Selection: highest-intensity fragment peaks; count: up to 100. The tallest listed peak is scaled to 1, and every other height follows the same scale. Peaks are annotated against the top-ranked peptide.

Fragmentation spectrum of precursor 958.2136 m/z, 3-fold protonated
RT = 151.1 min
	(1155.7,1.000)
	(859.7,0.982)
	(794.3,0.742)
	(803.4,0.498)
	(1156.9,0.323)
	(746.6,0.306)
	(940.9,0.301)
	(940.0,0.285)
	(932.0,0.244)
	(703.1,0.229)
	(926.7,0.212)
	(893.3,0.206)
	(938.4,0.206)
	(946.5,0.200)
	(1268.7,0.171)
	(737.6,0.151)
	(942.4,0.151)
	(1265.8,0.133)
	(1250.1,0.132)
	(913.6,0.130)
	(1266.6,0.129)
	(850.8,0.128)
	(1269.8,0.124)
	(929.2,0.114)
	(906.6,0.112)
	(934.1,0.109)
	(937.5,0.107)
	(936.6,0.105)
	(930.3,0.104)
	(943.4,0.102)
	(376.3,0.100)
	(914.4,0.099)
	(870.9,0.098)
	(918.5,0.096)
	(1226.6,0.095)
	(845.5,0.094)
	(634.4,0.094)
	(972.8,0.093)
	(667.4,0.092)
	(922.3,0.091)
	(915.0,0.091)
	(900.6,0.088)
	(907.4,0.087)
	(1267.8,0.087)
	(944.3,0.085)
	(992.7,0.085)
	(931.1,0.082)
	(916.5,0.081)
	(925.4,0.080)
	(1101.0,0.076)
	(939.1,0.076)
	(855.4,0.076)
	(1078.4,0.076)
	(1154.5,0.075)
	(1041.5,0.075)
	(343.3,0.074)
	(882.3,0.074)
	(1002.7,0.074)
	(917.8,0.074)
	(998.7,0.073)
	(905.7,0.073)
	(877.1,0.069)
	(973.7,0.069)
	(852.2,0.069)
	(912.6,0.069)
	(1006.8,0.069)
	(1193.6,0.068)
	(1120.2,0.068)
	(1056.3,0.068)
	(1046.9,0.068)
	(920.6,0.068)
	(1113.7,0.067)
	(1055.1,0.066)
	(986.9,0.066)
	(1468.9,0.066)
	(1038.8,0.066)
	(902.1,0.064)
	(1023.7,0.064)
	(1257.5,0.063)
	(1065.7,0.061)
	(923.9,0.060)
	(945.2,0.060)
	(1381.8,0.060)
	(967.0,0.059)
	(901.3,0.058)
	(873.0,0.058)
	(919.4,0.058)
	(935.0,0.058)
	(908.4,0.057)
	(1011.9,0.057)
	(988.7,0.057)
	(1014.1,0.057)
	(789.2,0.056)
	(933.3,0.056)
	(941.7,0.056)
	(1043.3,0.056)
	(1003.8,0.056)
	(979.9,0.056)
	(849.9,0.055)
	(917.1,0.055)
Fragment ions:
| m/z | ion |
|---|---|
| 900.6 | y8 |
| 1155.7 | y11 |
| 1268.7 | y12 |
| 1381.8 | y13 |
| 1468.9 | y14 |
| 917.1 | y17^2 |
| 1055.1 | y19^2 |
| 1265.8 | y23^2 |
| 343.3 | b1 |
| 667.4 | b4 |
| 703.1 | b10^2 |
| 859.7 | b13^2 |
| 1250.1 | b21^2 |
| 1041.5 | y10-NH3 |
| 746.6 | b11^2 or b5-H2O |
| 803.4 | y15^2 or b12^2 |
| 1269.8 | y12 iso1 |
Top candidate: (tmt)-IPLNPYLNLHSLLPASNLAGK(ac)EAR (firm, 99%)
Elemental formula: C128[13C]4H215N34[15N]O36
Calculated monoisotopic mass: 2871.6174 Da
Precursor mass error: +0.6 ppm
Explained intensity: 33%
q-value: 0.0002
Protein: Isoform 2 of Ribonucleoprotein PTB-binding 1 (RAVER1, Q8IY67-2)
Position in protein: 504-527
Taxon: Homo sapiens

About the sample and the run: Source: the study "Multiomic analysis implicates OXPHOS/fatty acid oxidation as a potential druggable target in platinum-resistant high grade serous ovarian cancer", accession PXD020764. The sample originates from Homo sapiens. Conditions of this sample: material: cells; health: high grade serous ovarian cancer; extract: acetyl-lysine peptide enrichment (acetylome); multiplexed conditions: cell line pairs (platinum-sensitive and resistant), carboplatin 8 h, 24 h or vehicle, plus bridge channel. Digestion enzyme: trypsin. Setup: Orbitrap Fusion, CID. Expect fragment mass errors of up to 0.5 m/z.